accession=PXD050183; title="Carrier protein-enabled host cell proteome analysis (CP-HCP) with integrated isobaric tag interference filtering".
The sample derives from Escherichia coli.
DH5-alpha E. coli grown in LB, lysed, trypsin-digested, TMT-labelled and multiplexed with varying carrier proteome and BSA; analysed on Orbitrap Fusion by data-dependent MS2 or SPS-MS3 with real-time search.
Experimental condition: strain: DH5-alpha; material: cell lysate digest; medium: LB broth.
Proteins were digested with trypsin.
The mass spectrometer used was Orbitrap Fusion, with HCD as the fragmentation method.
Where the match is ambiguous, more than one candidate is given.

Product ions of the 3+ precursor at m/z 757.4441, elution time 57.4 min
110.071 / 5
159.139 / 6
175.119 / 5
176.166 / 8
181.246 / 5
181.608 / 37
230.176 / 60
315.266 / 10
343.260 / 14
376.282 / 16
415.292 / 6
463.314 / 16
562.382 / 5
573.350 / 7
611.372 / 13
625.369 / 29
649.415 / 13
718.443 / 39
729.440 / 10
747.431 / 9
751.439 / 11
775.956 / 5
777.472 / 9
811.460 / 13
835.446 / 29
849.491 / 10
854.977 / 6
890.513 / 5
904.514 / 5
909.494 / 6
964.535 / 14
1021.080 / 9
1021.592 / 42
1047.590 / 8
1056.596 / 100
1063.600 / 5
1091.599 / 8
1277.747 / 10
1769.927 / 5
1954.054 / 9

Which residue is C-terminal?
Lysine, K.

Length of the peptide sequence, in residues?
Length: 14 residues.

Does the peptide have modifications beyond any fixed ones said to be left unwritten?
Reportable modification: yes; a TMT 6/10/11-plex tag on the N-terminus, a TMT 6/10/11-plex tag on K7 and a TMT 6/10/11-plex tag on K14.

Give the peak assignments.
376.282 [y1 +K[TMT6plex]] | 463.314 [y2 +S] | 562.382 [y3 +V] | 649.415 [y4 +S] | 777.472 [y5 +Q] | 1021.592 [y7 +PF] | 718.443 [y9^2 +GK[TMT6plex]] | 775.956 [y10^2 +D] | 849.491 [y11^2 +F] | 964.535 [y13^2 +TE] | 343.260 [b1 +[TMT6plex]-L] | 573.350 [b3 +TE] | 835.446 [b5 +FD] | 625.369 [b7^2 +GK[TMT6plex]] | 747.431 [b9^2 +PF] | 811.460 [b10^2 +Q] | 854.977 [b11^2 +S] | 904.514 [b12^2 +V] | 315.266 [a1] | 751.439 [parent-H2O^3] | 415.292 [GK[TMT6plex] internal]

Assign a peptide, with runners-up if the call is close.
[TMT6plex]-LTEFDGK[TMT6plex]PFQSVSK[TMT6plex]
Estimated confidence: 99%

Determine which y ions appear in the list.
y1, y2, y3, y4, y5, y7, y9, y10, y11 and y13.

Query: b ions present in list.
b1, b3, b5, b7, b9, b10, b11 and b12.